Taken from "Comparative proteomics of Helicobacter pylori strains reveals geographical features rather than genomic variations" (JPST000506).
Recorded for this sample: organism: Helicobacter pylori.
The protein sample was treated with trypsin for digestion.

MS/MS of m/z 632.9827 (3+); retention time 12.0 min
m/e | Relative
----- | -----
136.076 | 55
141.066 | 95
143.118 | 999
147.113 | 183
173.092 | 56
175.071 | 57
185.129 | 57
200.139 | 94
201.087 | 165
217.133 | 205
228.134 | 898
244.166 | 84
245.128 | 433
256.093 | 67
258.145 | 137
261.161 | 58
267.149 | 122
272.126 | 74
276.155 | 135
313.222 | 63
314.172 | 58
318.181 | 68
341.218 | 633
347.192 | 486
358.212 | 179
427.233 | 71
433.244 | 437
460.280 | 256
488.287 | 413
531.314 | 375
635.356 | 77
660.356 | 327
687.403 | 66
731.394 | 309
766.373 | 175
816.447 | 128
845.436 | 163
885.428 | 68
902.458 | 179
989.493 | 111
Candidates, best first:
* (cam)-IGIFFGTDSGNAEAIAEK, 75%
Measured neutral mass: 1895.926 Da
Marked peaks:
| m/z | ion |
|---|---|
| 143.118 | a(1) |
| 147.113 | y(1) |
| 173.092 | internal-AE-CO |
| 185.129 | internal-AI |
| 200.139 | a(2) |
| 201.087 | internal-AE |
| 228.134 | b(2) |
| 258.145 | y(2)-H2O |
| 261.161 | internal-IF |
| 272.126 | internal-AEA |
| 276.155 | y(2) |
| 313.222 | a(3) |
| 314.172 | internal-EAI |
| 318.181 | internal-GIF |
| 341.218 | b(3) |
| 347.192 | y(3) |
| 460.280 | y(4) |
| 488.287 | b(4) |
| 531.314 | y(5) |
| 635.356 | b(5) |
| 660.356 | y(6) |
| 731.394 | y(7) |
| 845.436 | y(8) |
| 885.428 | y(9)-NH3 |
| 902.458 | y(9) |
| 989.493 | y(10) |